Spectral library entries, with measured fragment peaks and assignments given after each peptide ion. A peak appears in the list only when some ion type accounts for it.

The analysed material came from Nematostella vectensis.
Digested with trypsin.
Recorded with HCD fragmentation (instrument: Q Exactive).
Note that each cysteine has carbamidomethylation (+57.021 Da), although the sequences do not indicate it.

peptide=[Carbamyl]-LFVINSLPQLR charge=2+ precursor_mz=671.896
[101.071,9%] [Q immonium]
[120.081,100%] [F immonium]
[129.102,61%] [a1]
[157.097,29%] [b1]
[173.129,7%] [int(SL-CO)]
[175.118,37%] [y1]
[183.113,6%] [int(SL-H2O)]
[201.123,22%] [int(SL)]
[304.165,90%] [b2]
[403.233,56%] [b3]
[513.314,52%] [y4]
[516.319,8%] [b4]
[827.477,60%] [y7]
[940.558,42%] [y8]
[1039.623,9%] [y9]
Probability: 90%

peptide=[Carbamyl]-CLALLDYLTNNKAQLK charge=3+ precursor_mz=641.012
[133.043,54%] [C(cam) immonium]
[136.076,29%] [Y immonium]
[147.113,14%] [y1]
[157.134,14%] [int(LA-CO)]
[176.049,59%] [a1]
[185.128,27%] [int(LA)]
[199.181,11%] [int(LL-CO)]
[204.044,100%] [b1]
[227.175,8%] [int(LL)]
[251.103,7%] [int(DY-CO)]
[260.197,15%] [y2]
[279.097,8%] [int(DY)]
[298.212,17%] [int(LAL)]
[317.128,65%] [b2]
[342.201,14%] [int(LLD)]
[388.165,33%] [b3]
[388.251,6%] [y3]
[392.181,14%] [int(LDY)]
[413.239,7%] [int(ALLD)]
[458.764,7%] [y8^2]
[501.248,6%] [b4]
[505.267,7%] [int(LLDY)]
[515.307,8%] [y9^2]
[587.386,6%] [y5]
[596.837,21%] [y10^2]
[654.351,29%] [y11^2]
[701.432,8%] [y6]
[702.377,7%] [y12-NH3^2]
[710.892,43%] [y12^2]
[767.435,30%] [y13^2]
[802.953,39%] [y14^2]
[815.474,16%] [y7]
[859.496,25%] [y15^2]
[899.495,7%] [y8-NH3]
[916.520,46%] [y8]
[1029.602,20%] [y9]
[1192.670,13%] [y10]
[1307.693,17%] [y11]
[1420.779,5%] [y12]
Probability: 90%

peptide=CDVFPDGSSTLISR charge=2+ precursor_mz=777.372
[120.081,12%] [F immonium]
[133.043,8%] [a1]
[175.119,7%] [y1]
[201.123,15%] [int(IS)]
[213.086,2%] [int(PD)]
[258.052,3%] [b2-H2O]
[276.065,53%] [b2]
[347.138,22%] [a3]
[357.121,3%] [b3-H2O]
[375.133,92%] [b3]
[375.232,4%] [y3]
[494.208,7%] [a4]
[516.768,11%] [y10^2]
[522.200,5%] [b4]
[590.304,9%] [y11^2]
[676.394,2%] [y6]
[820.452,16%] [y8]
[935.484,10%] [y9]
[1032.531,100%] [y10]
[1179.597,22%] [y11]
[1278.667,5%] [y12]
Probability: 90%